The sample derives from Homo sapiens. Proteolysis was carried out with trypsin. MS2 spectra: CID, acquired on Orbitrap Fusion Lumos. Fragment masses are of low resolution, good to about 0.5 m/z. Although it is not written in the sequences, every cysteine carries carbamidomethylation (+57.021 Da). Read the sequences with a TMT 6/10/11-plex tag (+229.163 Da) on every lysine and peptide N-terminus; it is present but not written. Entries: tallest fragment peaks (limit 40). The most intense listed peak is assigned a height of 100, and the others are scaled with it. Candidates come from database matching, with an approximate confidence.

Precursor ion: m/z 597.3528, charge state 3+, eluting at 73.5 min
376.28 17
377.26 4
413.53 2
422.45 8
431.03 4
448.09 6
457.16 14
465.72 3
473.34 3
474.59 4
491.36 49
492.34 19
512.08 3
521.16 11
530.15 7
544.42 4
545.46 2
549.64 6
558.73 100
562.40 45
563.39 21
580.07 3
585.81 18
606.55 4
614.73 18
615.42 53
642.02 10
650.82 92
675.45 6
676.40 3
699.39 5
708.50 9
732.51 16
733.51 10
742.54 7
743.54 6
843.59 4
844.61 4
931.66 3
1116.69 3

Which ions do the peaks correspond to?
376.28 -> y1+, 491.36 -> y2+, 562.40 -> y3+, 675.45 -> y4+, 732.51 -> y5+, 431.03 -> y6++, 474.59 -> y7++, 742.54 -> b5+, 843.59 -> b6+, 422.45 -> b6++, 558.73 -> b9++, 614.73 -> b10++, 650.82 -> b11++, 473.34 -> y2-H2O+, 544.42 -> y3-H2O+, 377.26 -> y1+ isotope, 492.34 -> y2+ isotope, 563.39 -> y3+ isotope

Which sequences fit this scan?
- IATVQTSQGLADK, secure

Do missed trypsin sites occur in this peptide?
None present.

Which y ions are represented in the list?
y1, y2, y3, y4, y5, y6 and y7.